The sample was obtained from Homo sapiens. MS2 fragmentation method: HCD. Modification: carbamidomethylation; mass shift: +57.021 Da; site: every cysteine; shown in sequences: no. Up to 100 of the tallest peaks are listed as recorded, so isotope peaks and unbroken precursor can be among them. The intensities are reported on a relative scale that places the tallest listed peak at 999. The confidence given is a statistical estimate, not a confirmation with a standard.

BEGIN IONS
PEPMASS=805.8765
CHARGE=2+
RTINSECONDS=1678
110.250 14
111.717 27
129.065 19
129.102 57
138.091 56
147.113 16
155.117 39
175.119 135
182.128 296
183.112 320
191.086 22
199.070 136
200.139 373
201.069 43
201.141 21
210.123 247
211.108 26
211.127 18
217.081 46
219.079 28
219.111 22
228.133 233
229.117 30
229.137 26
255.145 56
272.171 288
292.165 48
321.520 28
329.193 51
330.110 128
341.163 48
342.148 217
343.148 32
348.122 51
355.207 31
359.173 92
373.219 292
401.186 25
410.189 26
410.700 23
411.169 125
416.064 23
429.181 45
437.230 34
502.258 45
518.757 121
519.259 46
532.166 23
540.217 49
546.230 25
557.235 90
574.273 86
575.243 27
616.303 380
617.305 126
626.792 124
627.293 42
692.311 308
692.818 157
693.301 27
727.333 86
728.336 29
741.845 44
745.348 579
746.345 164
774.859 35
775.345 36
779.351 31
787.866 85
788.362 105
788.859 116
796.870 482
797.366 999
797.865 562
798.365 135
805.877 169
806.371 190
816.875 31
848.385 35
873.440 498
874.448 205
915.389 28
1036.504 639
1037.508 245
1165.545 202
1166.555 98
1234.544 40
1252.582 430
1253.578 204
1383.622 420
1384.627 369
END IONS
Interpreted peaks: 175.119 y1, 191.086 MS-CO internal, 199.070 SE-H2O internal, 200.139 a2, 201.069 MS-H2O internal, 201.141 a2 13C, 210.123 b2-H2O, 211.108 b2-NH3, 211.127 b2-H2O 13C, 217.081 SE internal, 219.079 MS internal, 228.133 b2, 229.137 b2 13C, 255.145 y2-NH3, 272.171 y2, 292.165 YK internal, 330.110 MSE-H2O internal, 341.163 b3-H2O, 342.148 b3-NH3, 343.148 b3-NH3 13C, 348.122 MSE internal, 355.207 y3-H2O, 359.173 b3, 373.219 y3, 429.181 b4-NH3, 502.258 y4, 518.757 y8^2+, 519.259 y8^2+ 13C, 557.235 b5-H2O, 574.273 y9-H2O^2+, 575.243 b5, 616.303 y5, 617.305 y5 13C, 626.792 y10^2+, 627.293 y10^2+ 13C, 692.311 y11^2+, 692.818 y11^2+ 13C, 727.333 y6-H2O, 728.336 y6-H2O 13C, 741.845 y12^2+, 745.348 y6, 746.345 y6 13C, 796.870 parent-H2O^2+, 797.366 parent-NH3^2+, 797.865 parent-NH3^2+ 13C, 798.365 parent-NH3^2+ 13C2, 805.877 parent^2+, 873.440 y7, 874.448 y7 13C, 1036.504 y8, 1037.508 y8 13C, 1165.545 y9, 1166.555 y9 13C, 1252.582 y10, 1253.578 y10 13C, 1383.622 y11, 1384.627 y11 13C
Candidate: QVMSEYKENETPR
Match probability: 99%
Molecular formula: C67H107N19O25S
Calculated mass: 1609.7406 Da
Precursor mass error: -1.3 ppm
Cleavages seen: 12 of 12